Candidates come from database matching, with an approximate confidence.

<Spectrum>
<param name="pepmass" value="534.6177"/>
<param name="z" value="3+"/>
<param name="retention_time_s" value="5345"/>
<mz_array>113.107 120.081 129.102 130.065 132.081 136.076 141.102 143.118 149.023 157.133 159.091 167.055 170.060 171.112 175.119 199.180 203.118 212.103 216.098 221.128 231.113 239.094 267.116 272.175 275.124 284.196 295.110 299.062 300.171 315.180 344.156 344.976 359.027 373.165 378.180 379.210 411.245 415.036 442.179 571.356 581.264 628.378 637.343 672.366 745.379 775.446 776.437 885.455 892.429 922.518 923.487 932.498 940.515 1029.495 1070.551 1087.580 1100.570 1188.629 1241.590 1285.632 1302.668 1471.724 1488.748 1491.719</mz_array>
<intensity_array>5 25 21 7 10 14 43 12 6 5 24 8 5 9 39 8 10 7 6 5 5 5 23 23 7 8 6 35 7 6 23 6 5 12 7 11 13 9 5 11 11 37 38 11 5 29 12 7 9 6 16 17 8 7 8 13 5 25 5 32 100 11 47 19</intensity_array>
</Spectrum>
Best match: LWNTFFRPEHVR
Probability: 0.99
Chemical formula: C76H108N22O17
Theoretical neutral mass: 1600.8263 Da
Error: +3.1 ppm
Explained intensity: 45%
Backbone bonds with an ion: 8 of 11
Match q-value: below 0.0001
Stretches of unproven order: F6-R7, P8-E9, H10-V11
Matched peaks:
Imm-F 120.081
Imm-W 159.091
y1 175.119
int(NT) 216.098
a2 272.175
b2 300.171
y3 411.245
y5 637.343
y7-17 923.487
y7 940.515
y8-17 1070.551
y8 1087.580
y9 1188.629
y10-17 1285.632
y10 1302.668
y11-17 1471.724
y11 1488.748

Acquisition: Biological source: Schistosoma mansoni. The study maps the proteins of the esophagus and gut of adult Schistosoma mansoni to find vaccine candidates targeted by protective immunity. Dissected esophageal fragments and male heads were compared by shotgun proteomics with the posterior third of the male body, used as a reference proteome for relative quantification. Sample details: material: male head; time: adult, 45 days after mouse infection; sex: male. Proteolytic enzyme: trypsin.